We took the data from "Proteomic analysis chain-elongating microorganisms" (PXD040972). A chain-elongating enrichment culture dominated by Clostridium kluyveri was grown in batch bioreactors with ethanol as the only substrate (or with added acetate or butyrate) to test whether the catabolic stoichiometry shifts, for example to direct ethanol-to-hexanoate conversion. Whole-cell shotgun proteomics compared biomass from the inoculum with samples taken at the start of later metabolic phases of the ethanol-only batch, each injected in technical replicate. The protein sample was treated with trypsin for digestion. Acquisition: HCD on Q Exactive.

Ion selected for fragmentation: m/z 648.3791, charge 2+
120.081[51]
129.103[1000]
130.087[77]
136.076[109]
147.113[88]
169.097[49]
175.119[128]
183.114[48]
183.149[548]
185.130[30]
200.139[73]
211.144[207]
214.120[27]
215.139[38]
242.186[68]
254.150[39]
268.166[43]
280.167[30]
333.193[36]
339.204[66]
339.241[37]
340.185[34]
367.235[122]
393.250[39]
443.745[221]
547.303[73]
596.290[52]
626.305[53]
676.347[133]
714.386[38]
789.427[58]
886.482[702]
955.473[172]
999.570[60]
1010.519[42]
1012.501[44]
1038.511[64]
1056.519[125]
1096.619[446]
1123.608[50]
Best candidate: AKPLPIEC[Carbamidomethyl]IVR - 0.98
Modifications: carbamidomethylation on C8 | Molecular formula: C58H102N16O15S | Explained intensity: 39% | Backbone bonds with an ion: 7 of 10 | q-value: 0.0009 | Order taken from the database: A1-K2, C8-V10
Peak annotations:
175.119,y1
547.303,y4
676.347,y5
789.427,y6
886.482,y7
443.745,y7^2
999.570,y8
1096.619,y9
200.139,b2
183.114,b2-NH3
280.167,b3-NH3
393.250,b4-NH3
339.241,int. KPL
340.185,int. PIE